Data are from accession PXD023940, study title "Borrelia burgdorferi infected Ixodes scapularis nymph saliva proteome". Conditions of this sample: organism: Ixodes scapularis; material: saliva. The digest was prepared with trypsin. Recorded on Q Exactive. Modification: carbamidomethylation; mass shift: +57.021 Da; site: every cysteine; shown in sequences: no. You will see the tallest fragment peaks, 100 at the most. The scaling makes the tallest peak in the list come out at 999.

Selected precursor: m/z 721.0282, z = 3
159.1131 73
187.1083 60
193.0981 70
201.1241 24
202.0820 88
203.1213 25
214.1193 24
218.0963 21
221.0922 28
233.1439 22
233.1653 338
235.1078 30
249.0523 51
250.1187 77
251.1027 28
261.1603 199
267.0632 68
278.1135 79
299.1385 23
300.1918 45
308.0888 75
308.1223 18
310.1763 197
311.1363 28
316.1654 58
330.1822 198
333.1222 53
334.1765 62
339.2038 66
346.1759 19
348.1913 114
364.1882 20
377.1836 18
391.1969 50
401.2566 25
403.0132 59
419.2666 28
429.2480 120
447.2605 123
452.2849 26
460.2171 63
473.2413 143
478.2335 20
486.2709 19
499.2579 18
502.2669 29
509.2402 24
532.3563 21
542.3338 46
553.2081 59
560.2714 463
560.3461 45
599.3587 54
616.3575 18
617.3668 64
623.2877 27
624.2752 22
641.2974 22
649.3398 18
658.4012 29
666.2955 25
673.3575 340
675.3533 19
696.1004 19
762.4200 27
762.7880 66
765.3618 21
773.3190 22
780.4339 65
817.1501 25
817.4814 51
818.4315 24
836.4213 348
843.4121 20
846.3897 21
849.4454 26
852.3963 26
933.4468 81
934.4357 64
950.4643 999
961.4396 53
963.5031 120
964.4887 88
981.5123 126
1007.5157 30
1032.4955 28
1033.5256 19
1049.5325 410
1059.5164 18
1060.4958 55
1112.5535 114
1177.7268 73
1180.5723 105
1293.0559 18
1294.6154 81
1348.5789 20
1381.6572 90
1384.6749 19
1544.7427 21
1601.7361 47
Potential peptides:
1. IFSVLGYSNMVNYISYYK, probability 99%
Mods: none; Monoisotopic mass: 2160.0602 Da; Share of listed intensity explained: 78%; Backbone bonds with an ion: 15 of 17; Protein: Putative vitellogenin-2 (A0A4D5RG15); Residues: 1335-1352; Organism: Ixodes scapularis; Measured neutral mass: 2160.063 Da; Order taken from the database: I1-F2, Y17-K18
What each peak is: SV-CO internal (159.1131), SV internal (187.1083), GY-CO internal (193.0981), IS internal (201.1241), SN internal (202.0820), VN internal (214.1193), GY internal (221.0922), a2 (233.1653), FS internal (235.1078), NY-CO internal (250.1187), YS internal (251.1027), b2 (261.1603), NY internal (278.1135), SVL internal (300.1918), GYS internal (308.1223), y2 (310.1763), FSV-H2O internal (316.1654), b3-H2O (330.1822), SNM internal (333.1222), FSV internal (334.1765), YIS-H2O internal (346.1759), b3 (348.1913), YIS internal (364.1882), VNY internal (377.1836), NYI internal (391.1969), a4 (419.2666), b4-H2O (429.2480), b4 (447.2605), y3 (473.2413), NYIS internal (478.2335), b5-H2O (542.3338), y4 (560.2714), b5 (560.3461), b6-H2O (599.3587), b6 (617.3668), y5 (673.3575), b7-H2O (762.4200), b7 (780.4339), y6 (836.4213), b8-H2O (849.4454), y7 (950.4643), b9-H2O (963.5031), b9-NH3 (964.4887), b9 (981.5123), y8 (1049.5325), b10 (1112.5535), y9 (1180.5723), y10 (1294.6154), y11 (1381.6572), y13 (1601.7361)